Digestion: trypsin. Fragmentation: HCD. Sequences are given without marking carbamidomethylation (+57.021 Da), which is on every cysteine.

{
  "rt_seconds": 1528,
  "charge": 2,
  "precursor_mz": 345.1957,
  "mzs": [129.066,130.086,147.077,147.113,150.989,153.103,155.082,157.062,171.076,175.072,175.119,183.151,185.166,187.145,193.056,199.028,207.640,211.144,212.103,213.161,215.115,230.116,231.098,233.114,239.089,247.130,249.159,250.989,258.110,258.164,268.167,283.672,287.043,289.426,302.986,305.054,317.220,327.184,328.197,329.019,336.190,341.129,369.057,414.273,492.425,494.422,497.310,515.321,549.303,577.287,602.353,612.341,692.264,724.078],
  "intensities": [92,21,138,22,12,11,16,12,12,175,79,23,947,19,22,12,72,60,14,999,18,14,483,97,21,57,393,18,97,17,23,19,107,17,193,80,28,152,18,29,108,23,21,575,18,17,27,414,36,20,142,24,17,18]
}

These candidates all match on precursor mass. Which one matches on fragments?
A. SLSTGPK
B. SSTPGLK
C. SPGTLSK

Select B (SSTPGLK).

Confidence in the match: 0.98
Assignments: y1-NH3 at 130.086; a2 at 147.077; y1 at 147.113; b2-H2O at 157.062; b2 at 175.072; y4(2+) at 207.640; y5-H2O(2+) at 249.159; b3-H2O at 258.110; y5(2+) at 258.164; internal-PGL at 268.167; y3 at 317.220; p-H2O(2+) at 336.190; y4 at 414.273; y5-H2O at 497.310; y5 at 515.321; y6 at 602.353